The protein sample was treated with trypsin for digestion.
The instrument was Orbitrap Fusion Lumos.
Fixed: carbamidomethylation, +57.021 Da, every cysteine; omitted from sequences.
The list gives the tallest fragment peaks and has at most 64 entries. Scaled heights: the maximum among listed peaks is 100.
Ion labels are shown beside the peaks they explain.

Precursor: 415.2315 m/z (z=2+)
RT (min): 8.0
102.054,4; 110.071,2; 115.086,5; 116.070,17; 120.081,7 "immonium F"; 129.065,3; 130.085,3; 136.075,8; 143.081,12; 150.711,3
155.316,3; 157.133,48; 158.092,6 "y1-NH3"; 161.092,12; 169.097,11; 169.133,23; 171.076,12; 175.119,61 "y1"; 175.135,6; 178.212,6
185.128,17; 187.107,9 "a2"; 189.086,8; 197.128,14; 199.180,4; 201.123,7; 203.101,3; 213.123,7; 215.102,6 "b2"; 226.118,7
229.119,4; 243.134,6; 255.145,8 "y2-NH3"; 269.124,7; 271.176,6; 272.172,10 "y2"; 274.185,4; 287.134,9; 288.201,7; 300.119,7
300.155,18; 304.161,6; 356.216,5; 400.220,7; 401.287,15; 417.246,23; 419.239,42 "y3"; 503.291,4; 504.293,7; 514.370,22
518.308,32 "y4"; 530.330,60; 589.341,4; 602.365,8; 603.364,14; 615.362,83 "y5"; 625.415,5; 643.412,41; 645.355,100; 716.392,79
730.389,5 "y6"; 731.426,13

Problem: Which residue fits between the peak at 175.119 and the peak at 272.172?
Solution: The gap equals 97.053 and corresponds to proline (P), which has a residue mass of 97.053.

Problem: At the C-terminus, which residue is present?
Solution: R, that is, arginine.

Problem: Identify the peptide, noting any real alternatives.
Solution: VDPVFPR
Probability correct: 99%

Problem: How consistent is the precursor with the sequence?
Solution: Error in ppm: -1.1 (calculated m/z 415.2320).